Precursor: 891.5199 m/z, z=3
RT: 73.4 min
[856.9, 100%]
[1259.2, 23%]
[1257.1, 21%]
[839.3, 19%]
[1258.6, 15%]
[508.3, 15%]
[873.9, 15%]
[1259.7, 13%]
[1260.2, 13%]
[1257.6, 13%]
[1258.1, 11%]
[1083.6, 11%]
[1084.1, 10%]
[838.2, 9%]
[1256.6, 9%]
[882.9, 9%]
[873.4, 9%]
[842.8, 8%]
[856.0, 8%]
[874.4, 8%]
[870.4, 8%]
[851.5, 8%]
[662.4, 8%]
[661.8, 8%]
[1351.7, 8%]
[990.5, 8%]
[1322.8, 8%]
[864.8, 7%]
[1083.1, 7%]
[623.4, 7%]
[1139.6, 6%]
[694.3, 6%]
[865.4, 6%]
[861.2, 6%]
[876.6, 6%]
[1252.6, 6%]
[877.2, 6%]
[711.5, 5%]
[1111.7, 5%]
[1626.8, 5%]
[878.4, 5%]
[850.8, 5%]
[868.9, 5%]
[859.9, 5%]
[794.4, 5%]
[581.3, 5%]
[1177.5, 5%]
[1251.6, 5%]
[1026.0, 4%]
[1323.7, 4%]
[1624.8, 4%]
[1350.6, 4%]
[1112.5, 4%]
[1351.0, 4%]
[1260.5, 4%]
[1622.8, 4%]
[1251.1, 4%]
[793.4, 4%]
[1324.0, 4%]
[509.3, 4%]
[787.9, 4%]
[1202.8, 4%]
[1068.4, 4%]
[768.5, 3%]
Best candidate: [+304.2071]-FEETGAQALVK[+304.2071]PVADGK[+304.2071] (confidence 0.99)
Mods: a TMTpro tag on the N-terminus, a TMTpro tag on K11 and a TMTpro tag on K17; Matched intensity: 16%; Bonds covered: 6 of 16; Source protein: Putative membrane protein (KY5_3706c, A0A291QB78); Neutral mass: 2671.538 Da; Order not fixed by the main ion series: F1-E2, E3-L9, K11-V13, G16-K17
Fragment ions: 508.3 = y2, 1083.6 = b15^2, 882.9 = b11-H2O^2, 873.4 = y6-NH3, 1322.8 = y7, 623.4 = y3, 694.3 = y4, 711.5 = y8^2, 581.3 = b2, 1251.6 = b9, 1323.7 = y7 isotope, 1350.6 = b10, 509.3 = y2 isotope

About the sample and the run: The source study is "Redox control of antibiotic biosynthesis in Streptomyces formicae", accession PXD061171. The biological material was derived from Streptomyces formicae. Sample conditions: material: whole-cell biomass; medium: SFM agar; time: 5 days growth. Proteins were digested with trypsin. The peptide ions were fragmented by CID; the mass spectrometer was Orbitrap Eclipse. Low-resolution MS/MS; allow 0.5 m/z on fragment masses.